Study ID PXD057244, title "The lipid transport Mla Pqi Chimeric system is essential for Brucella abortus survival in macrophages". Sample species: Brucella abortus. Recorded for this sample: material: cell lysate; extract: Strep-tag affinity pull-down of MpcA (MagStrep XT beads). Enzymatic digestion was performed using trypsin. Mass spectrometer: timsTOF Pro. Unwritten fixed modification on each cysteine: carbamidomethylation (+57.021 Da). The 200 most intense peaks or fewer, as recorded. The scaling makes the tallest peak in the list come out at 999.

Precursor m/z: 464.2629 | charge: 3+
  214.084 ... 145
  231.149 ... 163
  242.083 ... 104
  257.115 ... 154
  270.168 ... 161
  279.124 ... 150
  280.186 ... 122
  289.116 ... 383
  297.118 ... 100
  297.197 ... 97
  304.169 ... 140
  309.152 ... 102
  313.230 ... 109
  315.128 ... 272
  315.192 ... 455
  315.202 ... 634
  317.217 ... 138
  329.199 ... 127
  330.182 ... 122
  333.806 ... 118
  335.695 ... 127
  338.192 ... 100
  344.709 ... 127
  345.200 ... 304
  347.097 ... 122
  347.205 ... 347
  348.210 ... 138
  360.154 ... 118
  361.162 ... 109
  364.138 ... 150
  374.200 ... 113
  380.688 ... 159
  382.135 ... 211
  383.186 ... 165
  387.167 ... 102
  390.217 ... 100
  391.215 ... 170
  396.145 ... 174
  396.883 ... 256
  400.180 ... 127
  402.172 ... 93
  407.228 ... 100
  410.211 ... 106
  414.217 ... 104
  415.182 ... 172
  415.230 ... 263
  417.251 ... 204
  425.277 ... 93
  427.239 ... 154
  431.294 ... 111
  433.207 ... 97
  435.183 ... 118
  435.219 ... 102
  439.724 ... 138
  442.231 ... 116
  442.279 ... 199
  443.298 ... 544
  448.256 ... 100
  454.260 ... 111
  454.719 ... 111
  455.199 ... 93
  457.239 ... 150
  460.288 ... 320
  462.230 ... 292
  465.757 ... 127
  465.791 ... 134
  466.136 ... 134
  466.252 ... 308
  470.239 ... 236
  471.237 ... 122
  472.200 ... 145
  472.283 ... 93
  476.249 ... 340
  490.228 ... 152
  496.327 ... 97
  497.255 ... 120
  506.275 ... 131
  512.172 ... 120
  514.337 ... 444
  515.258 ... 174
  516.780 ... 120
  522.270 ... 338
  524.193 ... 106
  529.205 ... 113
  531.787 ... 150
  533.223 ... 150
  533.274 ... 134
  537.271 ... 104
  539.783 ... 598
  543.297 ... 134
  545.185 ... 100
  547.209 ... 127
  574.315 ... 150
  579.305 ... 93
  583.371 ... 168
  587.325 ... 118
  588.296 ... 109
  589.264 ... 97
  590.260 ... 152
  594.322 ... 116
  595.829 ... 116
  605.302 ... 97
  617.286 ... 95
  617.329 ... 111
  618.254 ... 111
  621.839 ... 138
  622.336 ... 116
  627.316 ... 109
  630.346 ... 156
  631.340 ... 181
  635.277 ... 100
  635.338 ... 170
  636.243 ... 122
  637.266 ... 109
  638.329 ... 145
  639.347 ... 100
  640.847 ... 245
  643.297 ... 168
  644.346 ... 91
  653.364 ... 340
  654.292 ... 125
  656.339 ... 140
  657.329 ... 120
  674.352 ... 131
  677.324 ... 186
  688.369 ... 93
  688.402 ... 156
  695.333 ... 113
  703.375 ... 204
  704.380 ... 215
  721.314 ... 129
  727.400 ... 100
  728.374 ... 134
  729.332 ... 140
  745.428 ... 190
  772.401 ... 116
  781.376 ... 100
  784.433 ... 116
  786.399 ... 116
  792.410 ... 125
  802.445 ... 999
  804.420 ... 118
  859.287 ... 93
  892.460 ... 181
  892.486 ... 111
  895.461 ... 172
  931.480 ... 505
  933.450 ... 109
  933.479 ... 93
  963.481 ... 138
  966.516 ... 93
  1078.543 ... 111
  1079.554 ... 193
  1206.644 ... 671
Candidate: LAKFEGGSSAKPAK [99%]
PTMs: none
Calculated mass: 1389.7616 Da
Precursor error: +3.8 ppm
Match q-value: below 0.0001
From protein: Accessory factor UbiK family protein (BruAb1_1516, Q57BZ0)
Residues: 81-94
Taxon: Brucella abortus
Annotation: 289.116 internal-GGSS, 313.230 b3, 315.202 y3, 335.695 y7-H2O^2+, 344.709 y7^2+, 442.279 b4-H2O, 443.298 y4, 457.239 y10-H2O^2+, 460.288 b4, 466.252 y10^2+, 476.249 internal-AKFE, 514.337 y5, 539.783 y11^2+, 587.325 b12^2+, 630.346 y13-H2O^2+, 639.347 y13^2+, 688.402 y7, 703.375 b7, 727.400 y8-H2O, 745.428 y8, 772.401 b8-H2O, 784.433 y9-H2O, 802.445 y9, 931.480 y10, 1078.543 y11, 1206.644 y12